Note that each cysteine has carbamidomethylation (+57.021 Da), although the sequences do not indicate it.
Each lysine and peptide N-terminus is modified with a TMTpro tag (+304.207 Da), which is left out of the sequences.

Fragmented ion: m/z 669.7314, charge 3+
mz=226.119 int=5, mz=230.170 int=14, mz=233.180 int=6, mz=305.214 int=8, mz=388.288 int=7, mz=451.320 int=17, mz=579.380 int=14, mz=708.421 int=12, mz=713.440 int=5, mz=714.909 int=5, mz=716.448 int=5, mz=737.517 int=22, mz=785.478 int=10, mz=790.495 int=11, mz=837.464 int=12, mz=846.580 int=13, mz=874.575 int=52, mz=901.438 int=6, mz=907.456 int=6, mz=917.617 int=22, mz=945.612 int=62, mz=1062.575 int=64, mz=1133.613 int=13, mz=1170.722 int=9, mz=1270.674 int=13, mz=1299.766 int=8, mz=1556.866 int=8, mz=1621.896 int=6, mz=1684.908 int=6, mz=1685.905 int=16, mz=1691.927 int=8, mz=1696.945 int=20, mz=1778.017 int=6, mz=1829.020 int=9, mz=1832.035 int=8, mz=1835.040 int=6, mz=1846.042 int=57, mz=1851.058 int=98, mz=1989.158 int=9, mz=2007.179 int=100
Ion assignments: precursor at 2007.179, y6 at 1062.575, b3 at 945.612, b2 at 874.575, b1 at 737.517, a3 at 917.617, y1 at 451.320, y2 at 579.380, y7 at 1133.613, a2 at 846.580, y8 at 1270.674, y4 at 837.464, y3 at 708.421, b5 at 1170.722, b6 at 1299.766, intact tag at 305.214, b8 at 1556.866, int. PQ at 226.119, b7^2+ at 714.909
Peptide candidates: {"KHAPQEEQK": 0.99}
Mods: only the fixed ones; Precursor error: -0.3 ppm; Matched intensity: 59%; Cleavages seen: 7 of 8; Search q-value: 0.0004; Observed mass: 2006.172 Da; Stretches of unproven order: P4-Q5

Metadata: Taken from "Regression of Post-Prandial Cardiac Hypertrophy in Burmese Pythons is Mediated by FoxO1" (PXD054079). Material from Python bivittatus was analysed. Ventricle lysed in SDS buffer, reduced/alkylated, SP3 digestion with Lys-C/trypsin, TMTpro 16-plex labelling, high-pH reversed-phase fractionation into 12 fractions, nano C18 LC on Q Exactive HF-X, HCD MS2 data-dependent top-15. The proteins had been digested by trypsin. MS instrument: Q Exactive HF-X. Processing: isotope clusters collapsed and converted to charge 1; other peaks left as measured.